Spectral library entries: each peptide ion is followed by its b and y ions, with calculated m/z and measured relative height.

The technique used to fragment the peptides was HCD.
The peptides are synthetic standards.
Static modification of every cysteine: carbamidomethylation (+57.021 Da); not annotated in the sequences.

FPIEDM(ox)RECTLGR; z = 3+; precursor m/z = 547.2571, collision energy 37
175.119 ... 44 [y1]
232.140 ... 10 [y2]
245.128 ... 22 [b2]
345.224 ... 7 [y3]
446.227 ... 7 [y7²⁺]
446.272 ... 5 [y4]
487.255 ... 5 [b4]
519.745 ... 68 [y8²⁺]
577.258 ... 20 [y9²⁺]
602.282 ... 7 [b5]
606.303 ... 20 [y5]
641.779 ... 100 [y10²⁺]
698.321 ... 83 [y11²⁺]
735.345 ... 15 [y6]
746.848 ... 27 [y12²⁺]

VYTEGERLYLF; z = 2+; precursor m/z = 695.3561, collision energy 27
166.086 ... 24 [y1]
263.139 ... 29 [b2]
279.170 ... 26 [y2]
364.187 ... 8 [b3]
418.201 ... 3 [b7²⁺]
442.234 ... 2 [y3]
474.743 ... 5 [b8²⁺]
556.275 ... 6 [b9²⁺]
564.290 ... 3 [y9²⁺]
612.817 ... 3 [b10²⁺]
645.822 ... 3 [y10²⁺]
711.419 ... 7 [y5]
835.394 ... 7 [b7]
840.461 ... 6 [y6]
897.483 ... 37 [y7]
948.479 ... 18 [b8]
1026.526 ... 27 [y8]
1111.542 ... 48 [b9]
1127.573 ... 100 [y9]
1224.626 ... 17 [b10]
1290.636 ... 9 [y10]

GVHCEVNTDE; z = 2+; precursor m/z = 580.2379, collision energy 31
148.060 ... 100 [y1]
157.097 ... 5 [b2]
263.087 ... 65 [y2]
294.156 ... 19 [b3]
341.652 ... 5 [b6²⁺]
364.135 ... 17 [y3]
398.674 ... 11 [b7²⁺]
449.198 ... 17 [b8²⁺]
454.187 ... 14 [b4]
478.178 ... 4 [y4]
506.711 ... 8 [b9²⁺]
583.229 ... 46 [b5]
682.298 ... 88 [b6]
796.341 ... 55 [b7]
897.388 ... 23 [b8]
1012.415 ... 29 [b9]

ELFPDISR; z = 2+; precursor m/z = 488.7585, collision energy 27
175.119 ... 1 [y1]
243.134 ... 26 [b2]
262.151 ... 5 [y2]
294.161 ... 61 [y5²⁺]
367.695 ... 25 [y6²⁺]
375.235 ... 10 [y3]
390.202 ... 2 [b3]
490.262 ... 10 [y4]
587.315 ... 100 [y5]
734.383 ... 29 [y6]

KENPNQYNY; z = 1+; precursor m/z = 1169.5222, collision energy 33
258.145 ... 6 [b2]
372.188 ... 31 [b3]
459.187 ... 9 [y3]
469.241 ... 10 [b4]
583.283 ... 47 [b5]
587.246 ... 8 [y4]
701.289 ... 9 [y5]
711.342 ... 43 [b6]
798.342 ... 100 [y6]
874.405 ... 56 [b7]
912.385 ... 26 [y7]
988.448 ... 35 [b8]

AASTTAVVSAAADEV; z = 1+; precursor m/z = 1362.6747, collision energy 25
503.246 ... 45 [b6]
602.314 ... 94 [b7]
662.299 ... 21 [y7]
701.383 ... 100 [b8]
761.368 ... 45 [y8]
788.415 ... 44 [b9]
859.452 ... 46 [b10]
930.489 ... 73 [b11]
1001.526 ... 36 [b12]
1116.553 ... 28 [b13]
1245.596 ... 30 [b14]

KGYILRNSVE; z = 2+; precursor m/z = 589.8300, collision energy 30
148.060 ... 18 [y1]
186.124 ... 11 [b2]
247.129 ... 6 [y2]
349.187 ... 10 [b3]
366.232 ... 1 [b6²⁺]
423.253 ... 4 [b7²⁺]
448.204 ... 1 [y4]
462.271 ... 11 [b4]
466.769 ... 21 [b8²⁺]
516.303 ... 59 [b9²⁺]
575.355 ... 5 [b5]
604.305 ... 19 [y5]
717.389 ... 41 [y6]
731.456 ... 4 [b6]
830.473 ... 31 [y7]
845.499 ... 2 [b7]
932.531 ... 5 [b8]
993.536 ... 30 [y8]
1031.600 ... 7 [b9]
1050.558 ... 100 [y9]

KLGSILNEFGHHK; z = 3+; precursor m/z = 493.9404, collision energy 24
147.113 ... 10 [y1]
242.186 ... 8 [b2]
284.172 ... 18 [y2]
313.164 ... 18 [y5²⁺]
363.729 ... 2 [b7²⁺]
377.685 ... 5 [y6²⁺]
421.231 ... 5 [y3]
428.250 ... 8 [b8²⁺]
434.707 ... 18 [y7²⁺]
478.252 ... 35 [y4]
491.249 ... 10 [y8²⁺]
499.324 ... 38 [b5]
547.791 ... 5 [y9²⁺]
591.307 ... 8 [y10²⁺]
598.825 ... 8 [b11²⁺]
612.408 ... 22 [b6]
619.817 ... 83 [y11²⁺]
625.320 ... 38 [y5]
667.354 ... 27 [b12²⁺]
676.359 ... 100 [y12²⁺]
726.451 ... 15 [b7]
754.363 ... 18 [y6]
855.493 ... 18 [b8]
868.406 ... 22 [y7]
981.490 ... 5 [y8]

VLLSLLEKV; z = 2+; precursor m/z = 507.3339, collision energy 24
118.086 ... 2 [y1]
213.160 ... 54 [b2]
246.181 ... 5 [y2]
326.244 ... 9 [b3]
375.224 ... 4 [y3]
401.258 ... 8 [y7²⁺]
413.276 ... 4 [b4]
448.794 ... 5 [b8²⁺]
457.800 ... 2 [y8²⁺]
488.308 ... 9 [y4]
526.360 ... 3 [b5]
601.392 ... 7 [y5]
639.444 ... 2 [b6]
688.424 ... 36 [y6]
768.487 ... 5 [b7]
801.508 ... 100 [y7]
896.582 ... 3 [b8]
914.592 ... 12 [y8]

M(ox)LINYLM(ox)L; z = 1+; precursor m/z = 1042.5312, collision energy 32
261.127 ... 97 [b2]
279.137 ... 70 [y2]
374.211 ... 100 [b3]
392.221 ... 26 [y3]
488.254 ... 30 [b4]
555.285 ... 8 [y4]
651.317 ... 98 [b5]
764.401 ... 10 [b6]